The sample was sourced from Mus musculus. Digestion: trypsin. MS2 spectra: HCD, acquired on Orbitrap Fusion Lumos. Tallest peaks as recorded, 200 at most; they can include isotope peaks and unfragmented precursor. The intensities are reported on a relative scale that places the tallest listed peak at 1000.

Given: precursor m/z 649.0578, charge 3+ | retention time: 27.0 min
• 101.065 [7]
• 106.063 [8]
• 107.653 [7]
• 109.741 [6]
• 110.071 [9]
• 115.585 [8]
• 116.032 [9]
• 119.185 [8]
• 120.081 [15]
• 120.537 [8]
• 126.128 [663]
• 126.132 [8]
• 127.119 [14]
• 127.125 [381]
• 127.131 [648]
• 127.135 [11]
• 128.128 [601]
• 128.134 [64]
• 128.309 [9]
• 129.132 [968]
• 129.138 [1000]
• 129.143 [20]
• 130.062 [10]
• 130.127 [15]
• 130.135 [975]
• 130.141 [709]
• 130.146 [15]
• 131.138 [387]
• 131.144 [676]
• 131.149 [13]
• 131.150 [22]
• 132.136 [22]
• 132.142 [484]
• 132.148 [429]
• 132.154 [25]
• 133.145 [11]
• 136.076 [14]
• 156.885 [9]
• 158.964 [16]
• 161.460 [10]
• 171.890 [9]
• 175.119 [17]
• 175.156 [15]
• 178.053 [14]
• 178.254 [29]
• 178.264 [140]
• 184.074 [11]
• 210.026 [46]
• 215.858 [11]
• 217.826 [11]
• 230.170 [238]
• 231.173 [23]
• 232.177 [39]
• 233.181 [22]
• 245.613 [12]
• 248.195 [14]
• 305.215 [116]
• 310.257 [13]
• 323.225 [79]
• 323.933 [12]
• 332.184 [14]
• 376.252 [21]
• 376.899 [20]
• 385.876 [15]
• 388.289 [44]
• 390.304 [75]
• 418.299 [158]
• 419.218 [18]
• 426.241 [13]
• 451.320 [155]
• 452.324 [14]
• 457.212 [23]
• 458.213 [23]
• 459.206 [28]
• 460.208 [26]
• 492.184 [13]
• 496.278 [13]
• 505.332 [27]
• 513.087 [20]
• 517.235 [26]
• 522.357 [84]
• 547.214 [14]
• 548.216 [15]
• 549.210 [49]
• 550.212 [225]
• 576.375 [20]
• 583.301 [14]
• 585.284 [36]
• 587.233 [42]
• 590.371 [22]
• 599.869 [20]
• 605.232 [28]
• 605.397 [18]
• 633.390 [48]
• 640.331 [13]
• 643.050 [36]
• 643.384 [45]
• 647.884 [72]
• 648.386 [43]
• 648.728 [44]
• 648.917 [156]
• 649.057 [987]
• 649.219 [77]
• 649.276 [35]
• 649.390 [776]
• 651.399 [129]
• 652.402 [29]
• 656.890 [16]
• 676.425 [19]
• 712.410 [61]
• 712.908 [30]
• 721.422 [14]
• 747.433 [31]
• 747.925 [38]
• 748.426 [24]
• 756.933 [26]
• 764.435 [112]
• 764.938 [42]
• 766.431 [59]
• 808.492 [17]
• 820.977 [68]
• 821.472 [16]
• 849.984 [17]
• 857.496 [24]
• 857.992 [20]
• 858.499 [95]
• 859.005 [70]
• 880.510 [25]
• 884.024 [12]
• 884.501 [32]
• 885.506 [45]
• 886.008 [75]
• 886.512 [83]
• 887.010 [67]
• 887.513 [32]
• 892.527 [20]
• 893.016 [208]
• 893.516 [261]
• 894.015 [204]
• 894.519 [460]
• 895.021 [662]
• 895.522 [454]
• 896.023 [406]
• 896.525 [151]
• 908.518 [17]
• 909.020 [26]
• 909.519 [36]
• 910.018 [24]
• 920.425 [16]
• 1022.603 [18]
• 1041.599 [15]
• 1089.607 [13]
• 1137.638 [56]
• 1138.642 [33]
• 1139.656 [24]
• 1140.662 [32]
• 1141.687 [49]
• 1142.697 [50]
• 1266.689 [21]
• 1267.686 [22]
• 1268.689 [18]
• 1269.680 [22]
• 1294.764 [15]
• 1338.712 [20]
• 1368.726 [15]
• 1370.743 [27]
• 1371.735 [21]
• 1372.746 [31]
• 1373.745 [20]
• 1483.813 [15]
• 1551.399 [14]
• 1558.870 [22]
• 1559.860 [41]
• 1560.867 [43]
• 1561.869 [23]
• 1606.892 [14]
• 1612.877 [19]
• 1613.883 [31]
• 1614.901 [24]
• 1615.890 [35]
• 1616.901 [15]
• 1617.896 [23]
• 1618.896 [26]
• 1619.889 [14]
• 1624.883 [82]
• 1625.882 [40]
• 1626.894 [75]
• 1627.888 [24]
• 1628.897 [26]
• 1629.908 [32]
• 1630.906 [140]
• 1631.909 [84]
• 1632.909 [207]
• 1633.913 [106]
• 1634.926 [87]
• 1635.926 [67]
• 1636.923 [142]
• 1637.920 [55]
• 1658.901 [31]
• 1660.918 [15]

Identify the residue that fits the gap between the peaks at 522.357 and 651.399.
The gap equals 129.042 and corresponds to glutamate (E), which has a residue mass of 129.043.

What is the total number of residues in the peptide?
Length: 9 residues.

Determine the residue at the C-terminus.
K, that is, lysine.

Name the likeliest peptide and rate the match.
(tmtpro)-LSQNK(tmtpro)DEAK(tmtpro)
Confidence: 0.99
Other candidates: -

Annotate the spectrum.
reporter = 129.138; parent^3 = 649.057; reporter = 130.135; reporter = 129.132; parent^3 isotope = 649.390; reporter = 130.141; reporter = 131.144; reporter = 126.128; reporter = 127.131; reporter = 128.128; reporter = 132.142; reporter = 132.148; reporter = 131.138; reporter = 127.125; b1 = 418.299; y1 = 451.320; y3 = 651.399; cleaved tag = 305.215; y8^2 = 764.435; y2 = 522.357; a1 = 390.304; reporter = 128.134; b7^2 = 712.410; y4 = 766.431; b3 = 633.390; parent-H2O^3 isotope = 643.384; y8^2 isotope = 764.938; b8^2 = 747.925; parent-H2O^3 = 643.050; b4 = 747.433; b7^2 isotope = 712.908; y3 isotope = 652.402; b2 = 505.332; reporter = 132.154; b8^2 isotope = 748.426; reporter = 132.136; reporter = 131.150; b5^2 = 590.371; reporter = 129.143; y5^2 = 599.869; a3 = 605.397; y6^2 = 656.890; reporter = 130.146; b6 = 1294.764; y1 isotope = 452.324; reporter = 127.119; reporter = 131.149; reporter = 133.145; reporter = 127.135; reporter = 126.132

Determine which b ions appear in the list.
b1, b2, b3, b4, b5, b6, b7 and b8.

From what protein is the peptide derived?
Poly [ADP-ribose] polymerase 1 (Parp1, P11103), residues 401 to 409.

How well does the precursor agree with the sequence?
Theory gives m/z 649.0560; the error is then +2.8 ppm.

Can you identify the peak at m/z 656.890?
m/z 656.890 is labelled y6^2, which refers to the last 6 residues (NKDEAK), charge 2+.